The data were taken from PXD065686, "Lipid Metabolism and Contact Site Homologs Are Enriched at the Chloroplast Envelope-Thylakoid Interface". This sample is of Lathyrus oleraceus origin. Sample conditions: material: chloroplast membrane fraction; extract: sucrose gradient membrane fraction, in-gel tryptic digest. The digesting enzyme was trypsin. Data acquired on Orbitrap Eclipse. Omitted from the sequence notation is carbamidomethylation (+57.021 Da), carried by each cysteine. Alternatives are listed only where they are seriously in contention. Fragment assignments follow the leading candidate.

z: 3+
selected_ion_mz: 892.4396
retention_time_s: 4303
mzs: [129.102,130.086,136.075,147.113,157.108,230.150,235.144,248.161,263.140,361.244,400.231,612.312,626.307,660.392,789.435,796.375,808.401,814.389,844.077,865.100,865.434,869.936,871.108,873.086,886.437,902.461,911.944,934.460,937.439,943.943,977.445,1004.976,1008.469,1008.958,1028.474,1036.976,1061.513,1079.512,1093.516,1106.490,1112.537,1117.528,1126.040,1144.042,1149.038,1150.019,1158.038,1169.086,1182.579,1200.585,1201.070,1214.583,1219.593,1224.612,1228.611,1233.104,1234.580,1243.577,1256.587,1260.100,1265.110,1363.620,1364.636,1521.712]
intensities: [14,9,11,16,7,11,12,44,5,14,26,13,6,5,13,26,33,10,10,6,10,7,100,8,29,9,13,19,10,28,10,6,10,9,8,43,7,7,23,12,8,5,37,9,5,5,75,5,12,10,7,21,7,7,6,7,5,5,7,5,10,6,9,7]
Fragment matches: 871.108 p-CH4SO 3+, 1158.038 b19 2+, 248.161 y2, 1036.976 b17 2+, 808.401 b6, 886.437 b14 2+, 943.943 b15 2+, 796.375 b13-NH3 2+, 1093.516 b18 2+, 1214.583 b20 2+, 934.460 y16 2+, 147.113 y1, 129.102 y1-H2O, 361.244 y3, 789.435 y7, 136.075 imm. Y, 230.150 y2-H2O, 937.439 b7, 977.445 b8-NH3, 1008.469 b16 2+, 1265.110 b21 2+, 130.086 y1-NH3, 902.461 y16-CH4SO 2+, 1028.474 b17-NH3 2+, 1256.587 b21-NH3 2+, 869.936 y15 2+, 626.307 b10 2+, 660.392 y6, 1260.100 y21 2+, 1234.580 b10-NH3, 1149.038 b19-H2O 2+
Top candidate: RPIYYDEGTRPM[Oxidation]LYDEGLEITK
Match confidence: confident, 99%
Next best: none close
PTMs: oxidation on M12
Error: +0.8 ppm
Bond coverage: 12 of 21
Protein: Uncharacterized protein (KIW84_024496, A0A9D5B7S8)
Protein positions: 110-131
Order not shown by the fragments: P2-D6, G8-R10, P11-Y14